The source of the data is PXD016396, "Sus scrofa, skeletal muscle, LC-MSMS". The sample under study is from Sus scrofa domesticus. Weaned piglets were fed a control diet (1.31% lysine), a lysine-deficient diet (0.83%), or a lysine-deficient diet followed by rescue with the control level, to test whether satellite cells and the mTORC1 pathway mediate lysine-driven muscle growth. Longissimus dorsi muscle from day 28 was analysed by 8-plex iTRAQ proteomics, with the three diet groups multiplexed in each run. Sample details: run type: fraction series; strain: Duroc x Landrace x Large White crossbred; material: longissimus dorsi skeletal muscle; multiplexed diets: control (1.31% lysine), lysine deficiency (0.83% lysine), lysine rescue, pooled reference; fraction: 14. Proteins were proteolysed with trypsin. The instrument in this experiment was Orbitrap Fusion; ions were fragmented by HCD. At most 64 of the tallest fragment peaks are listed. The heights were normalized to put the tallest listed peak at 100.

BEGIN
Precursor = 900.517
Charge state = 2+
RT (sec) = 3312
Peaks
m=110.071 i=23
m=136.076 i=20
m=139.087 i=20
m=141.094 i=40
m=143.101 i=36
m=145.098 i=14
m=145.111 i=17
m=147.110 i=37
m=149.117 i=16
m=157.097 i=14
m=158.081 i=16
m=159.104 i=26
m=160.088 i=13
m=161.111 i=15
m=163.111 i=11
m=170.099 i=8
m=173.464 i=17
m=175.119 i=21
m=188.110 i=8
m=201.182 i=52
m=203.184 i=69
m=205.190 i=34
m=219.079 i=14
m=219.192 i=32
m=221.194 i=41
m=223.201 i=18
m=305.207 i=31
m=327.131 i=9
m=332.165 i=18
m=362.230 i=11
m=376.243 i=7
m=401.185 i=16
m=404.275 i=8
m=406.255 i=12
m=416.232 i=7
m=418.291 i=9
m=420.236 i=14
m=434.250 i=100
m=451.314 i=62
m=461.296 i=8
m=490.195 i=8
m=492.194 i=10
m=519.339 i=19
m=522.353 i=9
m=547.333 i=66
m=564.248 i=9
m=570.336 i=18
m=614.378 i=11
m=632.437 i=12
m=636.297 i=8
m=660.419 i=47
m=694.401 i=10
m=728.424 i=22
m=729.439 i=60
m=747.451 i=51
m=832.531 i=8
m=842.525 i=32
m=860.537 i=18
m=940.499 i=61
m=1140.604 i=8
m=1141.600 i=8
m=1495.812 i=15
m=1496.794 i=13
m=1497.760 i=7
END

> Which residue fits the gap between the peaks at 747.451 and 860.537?
The spacing comes out at 113.086. That corresponds to leucine or isoleucine (L/I), residue mass 113.084.

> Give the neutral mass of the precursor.
That works out to 1799.019 Da: (m/z − 1.00728) × 2.

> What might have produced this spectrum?
1. [iTRAQ8plex]-ELLSIPDNYK[iTRAQ8plex] (prob. 0.99)

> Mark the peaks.
451.314 y1, 614.378 y2, 728.424 y3, 940.499 y5, 1140.604 y7, 434.250 b1, 547.333 b2, 660.419 b3, 747.451 b4, 860.537 b5, 729.439 b4-H2O, 842.525 b5-H2O, 406.255 a1, 519.339 a2, 632.437 a3, 136.076 imm(Y), 1141.600 y7 13C

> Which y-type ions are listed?
y1, y2, y3, y5 and y7.

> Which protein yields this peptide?
Phosphoserine aminotransferase (A0A480X8D9), residues 85 to 94; the same sequence is also encoded elsewhere (other genes: 2).